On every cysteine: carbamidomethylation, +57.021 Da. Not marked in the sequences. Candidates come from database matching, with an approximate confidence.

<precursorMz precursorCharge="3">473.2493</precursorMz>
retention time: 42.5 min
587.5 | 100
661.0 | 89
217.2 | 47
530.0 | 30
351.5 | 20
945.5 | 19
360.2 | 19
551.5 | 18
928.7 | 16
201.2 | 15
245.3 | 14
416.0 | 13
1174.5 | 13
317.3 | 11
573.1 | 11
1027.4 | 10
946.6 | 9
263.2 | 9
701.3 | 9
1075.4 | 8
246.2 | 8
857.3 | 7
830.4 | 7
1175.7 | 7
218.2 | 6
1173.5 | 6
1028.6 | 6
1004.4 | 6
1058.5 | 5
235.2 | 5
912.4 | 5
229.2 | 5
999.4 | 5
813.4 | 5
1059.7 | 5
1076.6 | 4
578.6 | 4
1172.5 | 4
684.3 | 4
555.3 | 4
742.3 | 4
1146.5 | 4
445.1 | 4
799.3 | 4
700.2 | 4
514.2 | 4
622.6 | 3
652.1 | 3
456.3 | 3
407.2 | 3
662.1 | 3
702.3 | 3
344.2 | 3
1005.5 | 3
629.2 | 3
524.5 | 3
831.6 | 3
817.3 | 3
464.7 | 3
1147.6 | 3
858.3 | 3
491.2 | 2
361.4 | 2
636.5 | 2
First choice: PFDIDEIRDAVK [very high]
PTMs: none
Elemental formula: C63H100N16O21
Calculated mass: 1416.7249 Da
Precursor mass error: +0.8 ppm
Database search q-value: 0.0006
Organism: Bacillus subtilis
Matched peaks: y10^2+ = 587.5, y11^2+ = 661.0, a2 = 217.2, y9^2+ = 530.0, y6^2+ = 351.5, y8 = 945.5, b3 = 360.2, b9^2+ = 551.5, b2 = 245.3, y7^2+ or b7^2+ = 416.0, y3 = 317.3, y8 M+1 = 946.6, y6 = 701.3, y10 = 1173.5, y9 = 1058.5, b10 = 1172.5, y6 M+1 = 702.3, b3 M+1 = 361.4, b11^2+ = 636.5

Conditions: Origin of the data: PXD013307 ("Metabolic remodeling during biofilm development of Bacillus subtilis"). The sample material stems from Bacillus subtilis subsp. subtilis NCIB 3610 = ATCC 6051 = DSM 10. Sample conditions: strain: NCIB 3610; material: pellicle biofilm cells; time: 28 h. enzyme=trypsin. Frag. method: HCD. Fragment m/z values are accurate only to about 0.5.